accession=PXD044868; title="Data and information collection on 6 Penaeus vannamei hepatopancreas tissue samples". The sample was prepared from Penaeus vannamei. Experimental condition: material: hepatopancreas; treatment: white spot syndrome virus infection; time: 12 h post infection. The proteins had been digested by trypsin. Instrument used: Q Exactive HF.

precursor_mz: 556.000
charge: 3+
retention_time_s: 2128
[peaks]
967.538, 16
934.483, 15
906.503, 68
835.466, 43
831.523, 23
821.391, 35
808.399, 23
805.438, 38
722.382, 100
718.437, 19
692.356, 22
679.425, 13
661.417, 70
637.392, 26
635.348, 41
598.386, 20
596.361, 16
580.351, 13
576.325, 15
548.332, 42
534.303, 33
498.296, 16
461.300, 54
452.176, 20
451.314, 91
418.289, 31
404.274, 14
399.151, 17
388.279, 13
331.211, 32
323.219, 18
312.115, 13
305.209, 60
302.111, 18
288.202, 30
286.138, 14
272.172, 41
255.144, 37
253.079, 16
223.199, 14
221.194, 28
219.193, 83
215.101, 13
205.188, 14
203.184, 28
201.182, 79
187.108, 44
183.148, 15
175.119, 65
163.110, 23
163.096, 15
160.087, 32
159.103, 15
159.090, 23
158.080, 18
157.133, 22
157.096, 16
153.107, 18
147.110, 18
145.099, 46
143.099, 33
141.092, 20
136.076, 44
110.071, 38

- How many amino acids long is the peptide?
  Length: 12 residues.

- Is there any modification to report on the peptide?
  Yes. On the peptide: an iTRAQ 8-plex tag on K2.

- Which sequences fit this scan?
  IK[+304.2054]DVAISTYVPR [almost certain]

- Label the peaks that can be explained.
  136.076  imm(Y)
175.119  y1
255.144  y2-NH3
272.172  y2
286.138  int DVA
331.211  b3++
534.303  y4
635.348  y5
661.417  b3
718.437  int K[+304.2054]DVA
722.382  y6
831.523  b5
835.466  y7
906.503  y8

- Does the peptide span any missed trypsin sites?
  1, namely after K2.

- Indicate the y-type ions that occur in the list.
  y1, y2, y4, y5, y6, y7 and y8.

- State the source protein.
  Hemocyanin (C7M84_018725, A0A3R7P7W3), residues 457 to 468.